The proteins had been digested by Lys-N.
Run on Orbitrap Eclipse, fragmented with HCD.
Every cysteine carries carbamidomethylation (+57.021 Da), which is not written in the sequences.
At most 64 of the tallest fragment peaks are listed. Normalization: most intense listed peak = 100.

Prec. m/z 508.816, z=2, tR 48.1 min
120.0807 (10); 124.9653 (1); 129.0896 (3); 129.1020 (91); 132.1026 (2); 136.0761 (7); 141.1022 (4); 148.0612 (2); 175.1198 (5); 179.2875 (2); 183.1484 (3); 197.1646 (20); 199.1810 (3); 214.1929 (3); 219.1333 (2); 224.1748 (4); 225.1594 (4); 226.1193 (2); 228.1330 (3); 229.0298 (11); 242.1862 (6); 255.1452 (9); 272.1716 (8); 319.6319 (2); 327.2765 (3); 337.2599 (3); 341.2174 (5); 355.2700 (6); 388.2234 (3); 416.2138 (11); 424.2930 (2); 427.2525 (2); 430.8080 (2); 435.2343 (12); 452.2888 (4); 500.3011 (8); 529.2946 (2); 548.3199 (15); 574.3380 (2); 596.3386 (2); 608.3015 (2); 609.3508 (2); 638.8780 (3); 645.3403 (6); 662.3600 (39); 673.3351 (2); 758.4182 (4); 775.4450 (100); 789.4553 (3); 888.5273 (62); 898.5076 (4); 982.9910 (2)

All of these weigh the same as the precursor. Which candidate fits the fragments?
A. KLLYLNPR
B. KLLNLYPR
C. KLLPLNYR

Choose B, KLLNLYPR. For the b and y ions, the match counts are 8 for A, 10 for B and 7 for C.

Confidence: 99%
Matched peaks:
- 136.0761: immonium Y
- 175.1198: y1+
- 214.1929: a2+
- 224.1748: b2-H2O+
- 225.1594: b2-NH3+
- 228.1330: internal-LN
- 242.1862: b2+
- 255.1452: y2-NH3+
- 272.1716: y2+
- 327.2765: a3+
- 337.2599: b3-H2O+
- 341.2174: internal-LLN
- 355.2700: b3+
- 388.2234: y6++
- 435.2343: y3+
- 452.2888: b4-NH3+
- 500.3011: parent-NH3++
- 548.3199: y4+
- 645.3403: y5-NH3+
- 662.3600: y5+
- 758.4182: y6-NH3+
- 775.4450: y6+
- 888.5273: y7+